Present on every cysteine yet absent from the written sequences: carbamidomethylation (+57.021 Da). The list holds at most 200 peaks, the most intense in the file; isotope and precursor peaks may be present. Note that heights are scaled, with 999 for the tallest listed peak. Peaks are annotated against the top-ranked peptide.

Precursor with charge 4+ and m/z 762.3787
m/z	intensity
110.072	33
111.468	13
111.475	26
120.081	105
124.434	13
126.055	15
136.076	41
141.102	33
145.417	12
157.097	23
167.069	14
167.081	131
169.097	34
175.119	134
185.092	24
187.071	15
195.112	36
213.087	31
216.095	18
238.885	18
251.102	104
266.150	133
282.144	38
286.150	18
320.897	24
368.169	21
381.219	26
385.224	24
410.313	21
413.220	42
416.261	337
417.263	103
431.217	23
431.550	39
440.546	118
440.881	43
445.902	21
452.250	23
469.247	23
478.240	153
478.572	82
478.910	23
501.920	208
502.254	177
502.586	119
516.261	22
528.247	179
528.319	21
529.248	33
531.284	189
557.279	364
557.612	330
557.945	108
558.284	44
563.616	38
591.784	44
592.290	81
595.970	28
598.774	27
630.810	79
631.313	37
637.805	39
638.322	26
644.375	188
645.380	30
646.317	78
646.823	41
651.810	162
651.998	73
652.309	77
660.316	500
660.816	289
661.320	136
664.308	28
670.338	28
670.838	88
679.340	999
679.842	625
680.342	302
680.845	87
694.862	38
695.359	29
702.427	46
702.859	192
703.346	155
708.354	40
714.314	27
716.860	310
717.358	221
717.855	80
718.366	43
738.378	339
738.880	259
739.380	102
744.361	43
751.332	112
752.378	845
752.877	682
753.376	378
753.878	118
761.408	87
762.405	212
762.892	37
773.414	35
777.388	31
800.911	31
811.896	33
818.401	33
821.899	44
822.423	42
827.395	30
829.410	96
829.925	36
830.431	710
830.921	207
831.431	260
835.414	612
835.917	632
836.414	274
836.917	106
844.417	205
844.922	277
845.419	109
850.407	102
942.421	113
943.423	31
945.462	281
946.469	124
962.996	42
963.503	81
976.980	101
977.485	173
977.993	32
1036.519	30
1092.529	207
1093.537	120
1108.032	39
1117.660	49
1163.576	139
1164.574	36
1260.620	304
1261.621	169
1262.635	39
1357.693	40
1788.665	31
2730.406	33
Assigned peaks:
y1: 175.119
y3: 416.261
y4: 531.284
y4++: 266.150
y5: 644.375
y6: 773.414
y7: 830.431
y8: 945.462
y9: 1092.529
y10: 1163.576
y11: 1260.620
y11++: 630.810
y12: 1357.693
y12++: 679.340
y2-NH3: 286.150
y12-H2O++: 670.338
y12-NH3++: 670.838
b6-CH4SO: 652.309
b14-H2O++: 744.361
internal PSP: 282.144
internal PPAF: 413.220
internal PPAFD: 528.247
imm. H: 110.072
imm. F: 120.081
y3 isotope: 417.263
internal PPAFD isotope: 529.248
y11++ isotope: 631.313
y5 isotope: 645.380
y12++ isotope: 679.842
y12++ 2nd isotope: 680.342
y12++ 3rd isotope: 680.845
y7 isotope: 831.431
y8 isotope: 946.469
y9 isotope: 1093.537
y10 isotope: 1164.574
y11 isotope: 1261.621
y11 2nd isotope: 1262.635
First choice: [Acetyl]-M[Oxidation]EGSRPRAPSGHLAPSPPAFDGELDLQR, fairly confident, 90%
Mods: acetylation on the N-terminus and oxidation on M1
Theoretical neutral mass: 3045.4727 Da
Precursor error: +4.3 ppm
Bonds covered: 11 of 27
Organism: Homo sapiens
Precursor neutral mass: 3045.486 Da

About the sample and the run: The sample originates from Homo sapiens. Protease used: trypsin. The fragments were produced by HCD.